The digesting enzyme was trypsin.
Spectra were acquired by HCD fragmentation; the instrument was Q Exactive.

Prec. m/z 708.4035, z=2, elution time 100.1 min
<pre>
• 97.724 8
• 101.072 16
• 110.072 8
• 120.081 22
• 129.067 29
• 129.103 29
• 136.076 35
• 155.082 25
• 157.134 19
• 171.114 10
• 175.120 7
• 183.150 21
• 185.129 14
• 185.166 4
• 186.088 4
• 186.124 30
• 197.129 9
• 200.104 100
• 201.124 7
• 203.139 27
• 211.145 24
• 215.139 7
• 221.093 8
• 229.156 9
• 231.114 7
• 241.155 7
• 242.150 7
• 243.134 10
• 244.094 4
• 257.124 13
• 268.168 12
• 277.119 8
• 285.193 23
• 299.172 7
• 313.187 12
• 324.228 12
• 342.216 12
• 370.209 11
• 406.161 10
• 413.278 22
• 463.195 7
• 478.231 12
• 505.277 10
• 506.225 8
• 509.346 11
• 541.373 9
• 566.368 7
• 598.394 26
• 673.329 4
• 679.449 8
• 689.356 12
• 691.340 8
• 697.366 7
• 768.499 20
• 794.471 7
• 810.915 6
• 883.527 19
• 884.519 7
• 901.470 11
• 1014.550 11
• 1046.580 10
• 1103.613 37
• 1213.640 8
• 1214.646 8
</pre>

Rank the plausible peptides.
GAALGYDGLGKPILA
Match confidence: confident, 99%

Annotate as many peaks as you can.
a2 at 101.072 | b2 at 129.067 | Y immonium at 136.076 | int. LG at 171.114 | int. PI-CO at 183.150 | y2-H2O at 185.129 | int. GK at 186.124 | b3 at 200.104 | y2 at 203.139 | int. PI at 211.145 | int. GY at 221.093 | int. ALG at 242.150 | a4 at 285.193 | b4 at 313.187 | int. PIL at 324.228 | a5 at 342.216 | b5 at 370.209 | y4 at 413.278 | y5 at 541.373 | y6 at 598.394 | y8 at 768.499 | y9 at 883.527 | y11 at 1103.613

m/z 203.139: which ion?
m/z 203.139 is due to y2, that is, the last 2 residues (LA), charge 1+.